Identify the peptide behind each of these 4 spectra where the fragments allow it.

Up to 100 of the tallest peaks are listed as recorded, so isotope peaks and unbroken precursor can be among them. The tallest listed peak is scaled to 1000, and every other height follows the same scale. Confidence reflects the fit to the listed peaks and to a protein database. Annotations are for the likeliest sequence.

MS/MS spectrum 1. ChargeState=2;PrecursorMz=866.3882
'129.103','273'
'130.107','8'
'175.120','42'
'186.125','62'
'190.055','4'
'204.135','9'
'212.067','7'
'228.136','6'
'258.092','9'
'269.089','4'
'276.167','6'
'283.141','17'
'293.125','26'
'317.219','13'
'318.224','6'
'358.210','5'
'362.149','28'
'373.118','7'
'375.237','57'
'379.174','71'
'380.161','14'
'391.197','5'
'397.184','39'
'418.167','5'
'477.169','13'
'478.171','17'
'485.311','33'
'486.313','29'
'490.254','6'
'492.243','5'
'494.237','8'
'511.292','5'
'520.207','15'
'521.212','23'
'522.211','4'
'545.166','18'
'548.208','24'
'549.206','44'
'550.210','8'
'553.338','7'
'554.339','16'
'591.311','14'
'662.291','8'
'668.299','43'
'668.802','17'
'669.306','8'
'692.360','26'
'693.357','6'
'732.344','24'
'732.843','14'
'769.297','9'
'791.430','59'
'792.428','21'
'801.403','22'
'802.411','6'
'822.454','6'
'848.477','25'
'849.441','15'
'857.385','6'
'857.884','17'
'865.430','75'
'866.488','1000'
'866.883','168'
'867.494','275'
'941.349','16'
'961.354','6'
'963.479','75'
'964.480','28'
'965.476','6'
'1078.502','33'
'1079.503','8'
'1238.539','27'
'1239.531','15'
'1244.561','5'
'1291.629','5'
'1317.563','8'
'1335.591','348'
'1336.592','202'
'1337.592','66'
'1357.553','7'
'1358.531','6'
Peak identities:
- 1335.591: y12
- 1336.592: y12+i
- 963.479: y9
- 379.174: b4-H2O
- 1337.592: y12+2i
- 186.125: internal-GK
- 791.430: y7
- 375.237: y3
- 668.299: y12^2
- 175.120: y1
- 397.184: b4
- 1078.502: y10
- 964.480: y9+i
- 1238.539: y11
- 692.360: y6
- 732.344: y13^2
- 792.428: y7+i
- 545.166: internal-PC(+57.02)DGD
- 668.802: y12^2+i
- 857.884: precursor-NH3^2
- 941.349: b9
- 591.311: y5
- 732.843: y13^2+i
- 380.161: b4-NH3
- 258.092: internal-PC(+57.02)
- 769.297: b7
- 494.237: b5
- 669.306: y12^2+2i
- 1079.503: y10+i
- 212.067: b2
- 1357.553: b13
- 373.118: internal-PC(+57.02)D
- 276.167: y2
- 965.476: y9+2i
- 693.357: y6+i
- 857.385: precursor-H2O^2
- 358.210: y3-NH3
- 269.089: b3
Shortlist:
1. N(-17.03)NGKPC(+57.02)DGDVTTDVTR [35%]
2. NN(-17.03)GKPC(+57.02)DGDVTTDVTR [35%]
Too few site-determining ions to place the modification firmly.

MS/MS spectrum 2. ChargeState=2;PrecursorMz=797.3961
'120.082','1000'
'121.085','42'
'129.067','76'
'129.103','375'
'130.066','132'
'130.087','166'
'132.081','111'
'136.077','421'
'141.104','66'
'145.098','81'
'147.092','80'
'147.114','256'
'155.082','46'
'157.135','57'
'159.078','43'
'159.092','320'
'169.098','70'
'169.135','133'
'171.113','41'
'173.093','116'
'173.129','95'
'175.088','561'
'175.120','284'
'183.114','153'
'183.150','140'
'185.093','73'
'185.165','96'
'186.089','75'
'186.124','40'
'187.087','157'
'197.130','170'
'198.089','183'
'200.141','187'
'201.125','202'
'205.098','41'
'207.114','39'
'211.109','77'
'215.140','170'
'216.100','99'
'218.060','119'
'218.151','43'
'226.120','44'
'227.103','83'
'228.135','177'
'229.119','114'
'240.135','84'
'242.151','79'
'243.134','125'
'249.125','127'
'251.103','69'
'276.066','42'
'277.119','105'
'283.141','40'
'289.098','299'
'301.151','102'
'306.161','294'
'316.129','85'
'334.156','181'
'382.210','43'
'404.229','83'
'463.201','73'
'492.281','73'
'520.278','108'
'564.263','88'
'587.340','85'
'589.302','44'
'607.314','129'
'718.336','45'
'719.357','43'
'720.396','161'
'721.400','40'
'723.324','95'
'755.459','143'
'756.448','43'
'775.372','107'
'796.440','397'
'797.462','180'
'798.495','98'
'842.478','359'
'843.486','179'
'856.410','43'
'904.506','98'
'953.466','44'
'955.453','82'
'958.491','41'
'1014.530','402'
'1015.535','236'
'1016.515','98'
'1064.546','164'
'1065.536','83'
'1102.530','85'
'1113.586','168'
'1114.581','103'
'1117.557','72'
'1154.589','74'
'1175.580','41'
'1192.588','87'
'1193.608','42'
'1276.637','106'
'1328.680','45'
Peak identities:
- 120.082: imm. F
- 129.103: y1-H2O
- 289.098: b3
- 147.114: y1
- 130.087: y1-NH3
- 1064.546: y9
- 720.396: y6
- 607.314: y5
- 218.060: b2
- 904.506: y8
- 1192.588: y10
- 492.281: y4
- 589.302: y5-H2O
- 121.085: imm. F+i
- 1175.580: y10-NH3
- 721.400: y6+i
Shortlist:
1. GC(+57.02)ALQC(+57.02)AILS(+27.99)PTFK [60%]
2. GC(+57.02)ALQC(+57.02)AILSPT(+27.99)FK [25%]
Too few site-determining ions to place the modification firmly.

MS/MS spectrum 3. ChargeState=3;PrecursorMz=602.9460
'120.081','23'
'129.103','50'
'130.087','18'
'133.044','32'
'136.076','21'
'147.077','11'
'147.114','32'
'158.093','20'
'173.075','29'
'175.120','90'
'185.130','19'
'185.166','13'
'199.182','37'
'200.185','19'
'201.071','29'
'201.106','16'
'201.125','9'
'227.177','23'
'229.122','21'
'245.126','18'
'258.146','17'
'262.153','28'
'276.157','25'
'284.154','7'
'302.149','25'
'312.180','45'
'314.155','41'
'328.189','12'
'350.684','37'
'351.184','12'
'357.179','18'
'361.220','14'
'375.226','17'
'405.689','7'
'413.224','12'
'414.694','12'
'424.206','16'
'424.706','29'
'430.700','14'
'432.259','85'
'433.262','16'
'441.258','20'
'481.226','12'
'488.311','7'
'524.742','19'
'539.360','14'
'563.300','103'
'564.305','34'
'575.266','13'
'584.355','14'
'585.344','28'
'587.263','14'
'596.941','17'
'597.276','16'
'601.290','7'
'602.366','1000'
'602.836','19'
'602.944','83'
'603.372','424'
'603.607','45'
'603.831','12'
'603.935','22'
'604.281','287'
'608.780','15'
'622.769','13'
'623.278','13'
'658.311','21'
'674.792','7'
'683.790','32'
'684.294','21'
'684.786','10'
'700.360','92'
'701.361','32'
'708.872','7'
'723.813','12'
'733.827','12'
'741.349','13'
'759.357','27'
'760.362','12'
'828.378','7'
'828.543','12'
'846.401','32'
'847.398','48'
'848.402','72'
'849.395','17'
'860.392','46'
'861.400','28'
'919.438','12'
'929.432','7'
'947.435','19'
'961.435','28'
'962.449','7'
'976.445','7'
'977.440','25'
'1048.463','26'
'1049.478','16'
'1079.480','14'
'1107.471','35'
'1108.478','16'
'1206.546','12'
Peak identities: none
Shortlist: no confident match

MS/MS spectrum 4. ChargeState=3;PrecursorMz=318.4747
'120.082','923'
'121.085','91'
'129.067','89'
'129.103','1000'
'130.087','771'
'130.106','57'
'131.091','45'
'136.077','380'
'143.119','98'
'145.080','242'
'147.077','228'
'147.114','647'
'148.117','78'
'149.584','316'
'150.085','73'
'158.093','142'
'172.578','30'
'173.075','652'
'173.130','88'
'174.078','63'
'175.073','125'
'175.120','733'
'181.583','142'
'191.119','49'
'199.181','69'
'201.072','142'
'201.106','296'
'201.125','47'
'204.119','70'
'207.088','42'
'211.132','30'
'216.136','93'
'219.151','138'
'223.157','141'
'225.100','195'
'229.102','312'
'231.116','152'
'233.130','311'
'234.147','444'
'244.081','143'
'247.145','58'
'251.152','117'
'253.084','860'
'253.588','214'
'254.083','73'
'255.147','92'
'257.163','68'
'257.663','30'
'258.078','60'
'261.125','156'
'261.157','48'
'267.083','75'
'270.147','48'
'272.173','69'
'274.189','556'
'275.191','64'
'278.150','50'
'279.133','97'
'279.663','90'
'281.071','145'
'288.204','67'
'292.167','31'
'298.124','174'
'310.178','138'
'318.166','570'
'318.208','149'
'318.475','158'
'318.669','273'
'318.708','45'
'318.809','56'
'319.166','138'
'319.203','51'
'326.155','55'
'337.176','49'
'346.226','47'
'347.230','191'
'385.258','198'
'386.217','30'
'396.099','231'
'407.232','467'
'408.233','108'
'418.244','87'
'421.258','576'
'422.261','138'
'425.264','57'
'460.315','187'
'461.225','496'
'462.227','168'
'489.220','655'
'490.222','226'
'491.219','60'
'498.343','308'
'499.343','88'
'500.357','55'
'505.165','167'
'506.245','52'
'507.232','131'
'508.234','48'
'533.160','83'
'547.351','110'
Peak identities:
- 120.082: imm. F
- 175.120: y1
- 421.258: y3
- 274.189: y2
- 396.099: b3
- 505.165: a4
- 318.475: precursor^3
- 281.071: b2
- 158.093: y1-NH3
- 422.261: y3+i
- 121.085: imm. F+i
- 279.663: y4^2
- 533.160: b4
- 267.083: b4^2
- 257.163: y2-NH3
- 275.191: y2+i
- 258.078: b4-H2O^2
- 318.809: precursor^3+i
- 337.176: y5^2
- 211.132: y3^2
Shortlist:
1. C(+39.99)HDHFVR [65%]

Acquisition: Species sampled: Arabidopsis thaliana. Proteolysis: trypsin. For these measurements the instrument was Q Exactive.